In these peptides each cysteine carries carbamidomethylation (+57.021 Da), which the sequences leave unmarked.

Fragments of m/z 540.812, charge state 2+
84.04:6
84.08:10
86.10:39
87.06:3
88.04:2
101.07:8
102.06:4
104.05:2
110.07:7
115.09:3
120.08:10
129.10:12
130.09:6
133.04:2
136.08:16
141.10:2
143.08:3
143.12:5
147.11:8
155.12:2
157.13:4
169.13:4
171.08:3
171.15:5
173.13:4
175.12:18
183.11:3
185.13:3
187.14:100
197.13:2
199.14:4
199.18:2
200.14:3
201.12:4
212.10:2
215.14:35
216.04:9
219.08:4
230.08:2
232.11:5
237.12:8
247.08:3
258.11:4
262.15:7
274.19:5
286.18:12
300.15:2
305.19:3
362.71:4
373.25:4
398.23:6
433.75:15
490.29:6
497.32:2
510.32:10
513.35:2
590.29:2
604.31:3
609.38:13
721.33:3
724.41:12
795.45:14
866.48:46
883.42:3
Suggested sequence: not identified
Observed mass: 1079.609 Da

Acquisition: The protease here was trypsin. The spectra come from Q Exactive HF-X, and fragmentation was by HCD.